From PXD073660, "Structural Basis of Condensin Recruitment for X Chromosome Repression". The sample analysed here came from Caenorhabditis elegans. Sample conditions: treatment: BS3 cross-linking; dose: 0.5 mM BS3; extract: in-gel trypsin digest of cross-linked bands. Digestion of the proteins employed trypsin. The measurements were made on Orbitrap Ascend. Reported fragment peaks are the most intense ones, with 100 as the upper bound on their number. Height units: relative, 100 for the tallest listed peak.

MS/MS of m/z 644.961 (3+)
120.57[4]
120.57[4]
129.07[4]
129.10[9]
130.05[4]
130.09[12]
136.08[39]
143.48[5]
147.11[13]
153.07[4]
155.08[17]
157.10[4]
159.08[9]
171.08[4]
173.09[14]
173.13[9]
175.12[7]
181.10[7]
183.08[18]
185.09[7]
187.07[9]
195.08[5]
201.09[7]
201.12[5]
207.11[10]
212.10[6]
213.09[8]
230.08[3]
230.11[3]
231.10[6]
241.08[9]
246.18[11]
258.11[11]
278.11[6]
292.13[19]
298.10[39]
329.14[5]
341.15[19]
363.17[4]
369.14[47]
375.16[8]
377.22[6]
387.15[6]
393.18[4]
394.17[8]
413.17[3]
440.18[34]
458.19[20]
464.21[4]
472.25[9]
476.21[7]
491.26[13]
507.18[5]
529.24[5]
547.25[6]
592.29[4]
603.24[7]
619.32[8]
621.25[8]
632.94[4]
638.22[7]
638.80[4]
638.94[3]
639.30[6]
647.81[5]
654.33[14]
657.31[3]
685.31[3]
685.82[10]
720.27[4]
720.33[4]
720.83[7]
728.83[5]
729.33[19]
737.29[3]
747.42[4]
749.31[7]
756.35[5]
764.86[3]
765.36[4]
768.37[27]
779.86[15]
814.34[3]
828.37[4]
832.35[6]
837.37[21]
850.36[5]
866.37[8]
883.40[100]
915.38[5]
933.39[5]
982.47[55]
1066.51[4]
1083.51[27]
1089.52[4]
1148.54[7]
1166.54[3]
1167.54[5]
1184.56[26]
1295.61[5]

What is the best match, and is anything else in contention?
EADAAYQTTVDNYNMVK - confident, 99%

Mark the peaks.
- y1-18, 129.10
- y1-17, 130.09
- imm(Y), 136.08
- y1, 147.11
- int AD-28, 159.08
- a2, 173.09
- int TV-28, 173.13
- b2-18, 183.08
- int AD, 187.07
- b2, 201.09
- int TV, 201.12
- int QT-18, 212.10
- int DN, 230.08
- int QT, 230.11
- y2, 246.18
- int ADA, 258.11
- int NY, 278.11
- int YQ, 292.13
- b3-18, 298.10
- int VDN, 329.14
- int AYQ, 363.17
- b4-18, 369.14
- int YQT-18, 375.16
- y3, 377.22
- b4, 387.15
- int YQT, 393.18
- b5-18, 440.18
- b5, 458.19
- int AYQT, 464.21
- y4, 491.26
- int DNYN, 507.18
- b6-18, 603.24
- b6, 621.25
- y11-18^2+, 647.81
- y5, 654.33
- y12-18^2+, 729.33
- b7, 749.31
- y13-18^2+, 764.86
- y13-18^2+ 13C, 765.36
- y6, 768.37
- b8-18, 832.35
- b8, 850.36
- y7-17, 866.37
- y7, 883.40
- b9-18, 933.39
- y8, 982.47
- y9, 1083.51
- y10-18, 1166.54
- y10-17, 1167.54
- y10, 1184.56